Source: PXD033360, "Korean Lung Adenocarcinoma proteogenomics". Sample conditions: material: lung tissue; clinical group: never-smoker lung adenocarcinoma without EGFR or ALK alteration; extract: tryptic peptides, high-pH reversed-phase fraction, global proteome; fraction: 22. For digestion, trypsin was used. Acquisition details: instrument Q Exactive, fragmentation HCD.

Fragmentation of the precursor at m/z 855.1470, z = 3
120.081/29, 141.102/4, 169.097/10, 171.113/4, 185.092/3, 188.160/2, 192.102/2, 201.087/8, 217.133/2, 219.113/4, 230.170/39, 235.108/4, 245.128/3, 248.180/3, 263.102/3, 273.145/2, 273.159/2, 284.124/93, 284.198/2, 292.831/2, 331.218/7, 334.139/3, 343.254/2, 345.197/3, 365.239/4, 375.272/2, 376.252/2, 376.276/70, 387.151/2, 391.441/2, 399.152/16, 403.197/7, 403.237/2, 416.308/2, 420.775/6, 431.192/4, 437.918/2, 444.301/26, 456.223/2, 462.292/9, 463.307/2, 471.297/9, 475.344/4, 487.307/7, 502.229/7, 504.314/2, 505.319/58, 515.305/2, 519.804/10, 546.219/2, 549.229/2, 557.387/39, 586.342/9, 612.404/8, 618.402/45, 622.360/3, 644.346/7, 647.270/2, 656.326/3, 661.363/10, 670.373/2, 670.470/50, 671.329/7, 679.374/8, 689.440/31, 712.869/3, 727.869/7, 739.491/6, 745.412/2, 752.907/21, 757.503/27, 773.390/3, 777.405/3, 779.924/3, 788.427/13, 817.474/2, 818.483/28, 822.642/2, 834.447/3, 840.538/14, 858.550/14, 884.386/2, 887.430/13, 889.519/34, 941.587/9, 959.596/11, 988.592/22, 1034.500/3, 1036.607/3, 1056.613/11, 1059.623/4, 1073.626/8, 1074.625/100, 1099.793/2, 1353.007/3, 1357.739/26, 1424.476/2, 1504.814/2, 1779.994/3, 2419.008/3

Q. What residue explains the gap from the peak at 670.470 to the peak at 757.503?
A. Gap of 87.033 observed, consistent with residue mass 87.032 for serine (S).

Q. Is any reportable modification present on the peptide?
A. Yes - a TMT 6/10/11-plex tag on the N-terminus and a TMT 6/10/11-plex tag on K20.

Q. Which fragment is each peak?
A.
y1	376.276
y2	505.319
y3	618.402
y4	689.440
y5	818.483
y6	889.519
y7	988.592
y8	1059.623
y10(2+)	661.363
y12(2+)	745.412
b1	331.218
b2	444.301
b3	557.387
b4	670.470
b5	757.503
b6	858.550
b7	959.596
b8	1074.625
b11	1357.739
b12	1504.814
y2-H2O	487.307
b5-H2O	739.491
b6-H2O	840.538
b7-H2O	941.587
b8-H2O	1056.613
a2	416.308
int PA-CO	141.102
int PA	169.097
int AV	171.113
int AE	201.087
int FA	219.113
int DF-CO	235.108
int DF	263.102
int DPA	284.124
int ADF	334.139
int DPAD	399.152
int PADF	431.192
int PADFA	502.229
immonium F	120.081
cleaved tag	230.170

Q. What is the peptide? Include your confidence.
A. (+229.16)-TILLSTTDPADFAVAEALEK(+229.16)
Confidence: confident, 99%
Also possible: none

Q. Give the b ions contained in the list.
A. b1, b2, b3, b4, b5, b6, b7, b8, b11 and b12.

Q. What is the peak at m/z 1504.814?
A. Identity of m/z 1504.814: b12 - the first 12 residues (TILLSTTDPADF), charge 1+.

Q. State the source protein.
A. Afadin (AFDN, P55196), residues 265 to 284.